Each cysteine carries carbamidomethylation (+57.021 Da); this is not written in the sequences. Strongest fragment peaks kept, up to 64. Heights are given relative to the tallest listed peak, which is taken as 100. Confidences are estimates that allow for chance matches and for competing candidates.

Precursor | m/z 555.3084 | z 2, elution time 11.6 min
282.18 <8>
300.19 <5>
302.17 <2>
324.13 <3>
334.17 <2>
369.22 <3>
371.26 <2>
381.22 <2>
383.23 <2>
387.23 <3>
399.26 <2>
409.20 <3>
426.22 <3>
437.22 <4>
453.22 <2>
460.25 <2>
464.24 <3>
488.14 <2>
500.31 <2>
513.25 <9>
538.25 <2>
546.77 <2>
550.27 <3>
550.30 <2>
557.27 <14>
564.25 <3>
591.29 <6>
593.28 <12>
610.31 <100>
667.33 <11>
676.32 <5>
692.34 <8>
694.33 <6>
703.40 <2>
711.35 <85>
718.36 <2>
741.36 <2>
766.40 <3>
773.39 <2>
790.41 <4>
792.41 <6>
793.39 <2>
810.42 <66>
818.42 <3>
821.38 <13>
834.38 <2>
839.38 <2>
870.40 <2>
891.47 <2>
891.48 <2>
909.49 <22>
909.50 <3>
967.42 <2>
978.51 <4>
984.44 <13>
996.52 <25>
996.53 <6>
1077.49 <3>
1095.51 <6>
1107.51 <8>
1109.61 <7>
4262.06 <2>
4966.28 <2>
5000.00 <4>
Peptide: ISVVTPSHNR
Est. probability: 0.99
Chemical formula: C47H80N16O15
Calculated mass: 1108.5989 Da
Precursor error: +3.0 ppm
Backbone bonds with an ion: 7 of 9
Observed mass: 1108.602 Da
Fragment annotation: 282.18 is b3-H2O, 300.19 is b3, 371.26 is a4, 387.23 is int(SVVT), 399.26 is b4, 409.20 is y3-NH3, 426.22 is y3, 500.31 is b5, 513.25 is y4, 593.28 is y5-NH3, 610.31 is y5, 694.33 is y6-NH3, 711.35 is y6, 792.41 is y7-H2O, 793.39 is y7-NH3, 810.42 is y7, 891.48 is y8-H2O, 909.49 is y8, 978.51 is y9-H2O, 996.52 is y9, 1109.61 is precursor

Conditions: Source organism: Adineta vaga. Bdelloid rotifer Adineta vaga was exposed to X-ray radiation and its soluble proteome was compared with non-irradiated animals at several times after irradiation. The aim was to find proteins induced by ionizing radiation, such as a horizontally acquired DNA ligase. The digest was prepared with trypsin. Data were collected on timsTOF Pro.